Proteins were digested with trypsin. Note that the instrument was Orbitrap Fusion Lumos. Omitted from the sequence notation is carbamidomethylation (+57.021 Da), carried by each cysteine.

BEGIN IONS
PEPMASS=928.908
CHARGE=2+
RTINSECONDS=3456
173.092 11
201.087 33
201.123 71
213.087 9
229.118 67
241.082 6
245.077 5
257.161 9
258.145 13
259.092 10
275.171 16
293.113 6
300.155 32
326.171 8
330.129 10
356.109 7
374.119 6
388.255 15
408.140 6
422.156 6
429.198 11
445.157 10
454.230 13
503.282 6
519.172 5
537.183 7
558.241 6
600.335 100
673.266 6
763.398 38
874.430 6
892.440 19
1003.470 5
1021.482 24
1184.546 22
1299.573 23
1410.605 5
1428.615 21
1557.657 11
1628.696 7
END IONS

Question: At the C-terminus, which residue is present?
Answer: Lysine, i.e. K.

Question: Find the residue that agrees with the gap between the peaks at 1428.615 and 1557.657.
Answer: Peak-to-peak difference 129.042; matches glutamate (E), residue mass 129.043.

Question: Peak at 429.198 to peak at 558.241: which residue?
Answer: Spacing 129.043 -> glutamate (E), residue mass 129.043.

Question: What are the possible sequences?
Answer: {"DLAEEDYEEYPDIQK": "secure, 99%"}

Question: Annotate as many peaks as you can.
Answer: 275.171 y2, 388.255 y3, 503.282 y4, 600.335 y5, 763.398 y6, 892.440 y7, 1021.482 y8, 1184.546 y9, 1299.573 y10, 1428.615 y11, 1557.657 y12, 1628.696 y13, 229.118 b2, 300.155 b3, 429.198 b4, 558.241 b5, 673.266 b6, 257.161 y2-H2O, 258.145 y2-NH3, 874.430 y7-H2O, 1003.470 y8-H2O, 1410.605 y11-H2O, 201.123 a2, 173.092 internal-AE-CO, 201.087 internal-AE, 213.087 internal-PD, 241.082 internal-EE-H2O, 245.077 internal-ED, 259.092 internal-EE, 293.113 internal-YE, 326.171 internal-PDI, 330.129 internal-AEE, 356.109 internal-EED-H2O, 374.119 internal-EED, 408.140 internal-EDY, 422.156 internal-YEE, 445.157 internal-AEED, 454.230 internal-PDIQ, 537.183 internal-EEDY